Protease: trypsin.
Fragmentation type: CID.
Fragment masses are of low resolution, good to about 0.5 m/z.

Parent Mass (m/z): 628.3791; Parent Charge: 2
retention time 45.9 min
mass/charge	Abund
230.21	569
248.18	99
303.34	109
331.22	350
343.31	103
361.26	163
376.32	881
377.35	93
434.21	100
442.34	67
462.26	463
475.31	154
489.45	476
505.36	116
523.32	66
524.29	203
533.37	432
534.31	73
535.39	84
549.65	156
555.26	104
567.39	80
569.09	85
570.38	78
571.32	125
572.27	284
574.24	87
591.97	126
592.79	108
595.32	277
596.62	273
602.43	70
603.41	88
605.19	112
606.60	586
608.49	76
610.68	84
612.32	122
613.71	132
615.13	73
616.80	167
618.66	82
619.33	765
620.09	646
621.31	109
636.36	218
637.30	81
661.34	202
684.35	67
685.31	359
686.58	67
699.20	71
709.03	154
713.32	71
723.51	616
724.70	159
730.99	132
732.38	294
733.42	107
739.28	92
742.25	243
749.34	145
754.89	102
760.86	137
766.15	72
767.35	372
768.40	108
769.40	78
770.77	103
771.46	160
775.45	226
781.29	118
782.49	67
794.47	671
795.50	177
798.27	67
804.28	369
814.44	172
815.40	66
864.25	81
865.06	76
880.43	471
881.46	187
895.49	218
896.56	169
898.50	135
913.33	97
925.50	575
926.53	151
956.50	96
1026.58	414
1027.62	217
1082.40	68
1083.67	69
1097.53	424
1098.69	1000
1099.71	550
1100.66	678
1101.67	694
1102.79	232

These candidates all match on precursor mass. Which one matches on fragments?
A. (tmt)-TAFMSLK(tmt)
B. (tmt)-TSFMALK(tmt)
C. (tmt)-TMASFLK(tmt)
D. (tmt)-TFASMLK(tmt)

Candidate C. Count the b and y ions that match: 7 for A, 6 for B, 12 for C and 9 for D.

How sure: near certain, 99%
Marked peaks: b1 (331.22) | y1 (376.32) | y1 isotope (377.35) | a2 (434.21) | b2 (462.26) | y2 (489.45) | a3 (505.36) | b3 (533.37) | b3 isotope (534.31) | b4-H2O (602.43) | parent-H2O++ (619.33) | y3 (636.36) | y3 isotope (637.30) | y4 (723.51) | y4 isotope (724.70) | b5-H2O (749.34) | b5 (767.35) | b5 isotope (768.40) | y5 (794.47) | y5 isotope (795.50) | b6 (880.43) | b6 isotope (881.46) | y6 (925.50) | y6 isotope (926.53)